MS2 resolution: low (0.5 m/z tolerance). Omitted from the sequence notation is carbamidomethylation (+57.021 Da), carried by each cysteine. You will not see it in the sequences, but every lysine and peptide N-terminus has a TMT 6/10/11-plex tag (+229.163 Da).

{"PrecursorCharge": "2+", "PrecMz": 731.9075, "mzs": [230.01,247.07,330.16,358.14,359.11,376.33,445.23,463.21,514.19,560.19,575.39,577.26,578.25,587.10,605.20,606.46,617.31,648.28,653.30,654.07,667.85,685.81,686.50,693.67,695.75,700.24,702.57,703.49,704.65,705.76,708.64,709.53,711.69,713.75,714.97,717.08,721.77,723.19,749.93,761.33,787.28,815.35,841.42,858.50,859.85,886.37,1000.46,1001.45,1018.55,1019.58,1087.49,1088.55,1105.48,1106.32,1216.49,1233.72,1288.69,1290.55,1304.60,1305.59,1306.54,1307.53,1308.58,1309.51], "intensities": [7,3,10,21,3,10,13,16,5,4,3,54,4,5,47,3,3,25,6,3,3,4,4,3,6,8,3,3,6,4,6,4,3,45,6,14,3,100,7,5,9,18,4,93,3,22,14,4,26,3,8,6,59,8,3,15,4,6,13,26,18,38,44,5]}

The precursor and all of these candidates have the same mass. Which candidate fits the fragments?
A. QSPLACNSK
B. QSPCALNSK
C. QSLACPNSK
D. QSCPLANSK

Answer: D
b and y ions matched to peaks: 10 for A, 12 for B, 10 for C and 16 for D.

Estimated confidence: 99%
Peak identities: {"376.33": "y(1)", "463.21": "y(2)", "648.28": "y(4)", "761.33": "y(5)", "858.50": "y(6)", "1018.55": "y(7)", "1105.48": "y(8)", "358.14": "b(1)", "605.20": "b(3)", "815.35": "b(5)", "886.37": "b(6)", "1000.46": "b(7)", "1087.49": "b(8)", "560.19": "y(3)-NH3", "841.42": "y(6)-NH3", "587.10": "b(3)-H2O", "330.16": "a(1)", "445.23": "b(2) or y(2)-H2O", "577.26": "y(3) or a(3)", "723.19": "precursor-H2O++", "1019.58": "y(7) isotope", "1106.32": "y(8) isotope"}